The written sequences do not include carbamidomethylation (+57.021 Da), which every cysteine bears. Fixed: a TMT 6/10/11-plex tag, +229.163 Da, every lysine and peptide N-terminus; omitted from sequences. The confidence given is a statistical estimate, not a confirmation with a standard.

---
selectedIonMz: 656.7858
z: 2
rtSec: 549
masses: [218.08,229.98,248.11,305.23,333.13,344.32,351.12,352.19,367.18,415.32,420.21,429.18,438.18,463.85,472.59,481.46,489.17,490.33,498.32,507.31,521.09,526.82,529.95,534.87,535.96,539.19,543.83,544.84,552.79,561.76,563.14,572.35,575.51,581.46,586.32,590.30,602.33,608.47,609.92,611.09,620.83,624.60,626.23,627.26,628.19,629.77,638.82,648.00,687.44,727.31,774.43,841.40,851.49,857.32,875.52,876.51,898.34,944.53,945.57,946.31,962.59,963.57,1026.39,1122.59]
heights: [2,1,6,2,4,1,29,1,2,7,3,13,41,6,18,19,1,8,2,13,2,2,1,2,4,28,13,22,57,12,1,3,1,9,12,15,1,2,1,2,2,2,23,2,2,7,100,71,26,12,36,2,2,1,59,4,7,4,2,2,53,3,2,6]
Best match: GGAGNTSTSCGD
Probability: 0.99
Modifications: only the fixed ones; Molecular formula: C46[13C]4H82N15[15N]O23S; Monoisotopic mass: 1311.5564 Da; Error: +0.5 ppm; Explained intensity: 54%; Organism: Homo sapiens; Measured neutral mass: 1311.557 Da
Ion assignments: 333.13 (y3-18) | 351.12 (y3) | 352.19 (y3 M+1) | 415.32 (b3) | 420.21 (y4-18) | 438.18 (y4) | 539.19 (y5) | 586.32 (b5) | 626.23 (y6) | 627.26 (y6 M+1) | 648.00 (precursor-18^2+) | 687.44 (b6) | 727.31 (y7) | 774.43 (b7) | 841.40 (y8) | 875.52 (b8) | 876.51 (b8 M+1) | 898.34 (y9) | 944.53 (b9-18) | 962.59 (b9) | 963.57 (b9 M+1) | 1122.59 (b10)

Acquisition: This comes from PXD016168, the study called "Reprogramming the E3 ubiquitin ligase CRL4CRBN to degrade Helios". organism=Homo sapiens. Sample details: run type: fraction series; strain: Jurkat; material: cells; health: T-cell acute lymphoblastic leukemia cell line; time: 4 hours; tmt channels: vehicle (DMSO) x3, ALV1 1 µM, ALV2 1 µM; fraction: 14. Protein digestion was performed with trypsin. MS/MS on Orbitrap Fusion Lumos, fragmentation by CID. Fragment m/z values are accurate only to about 0.5.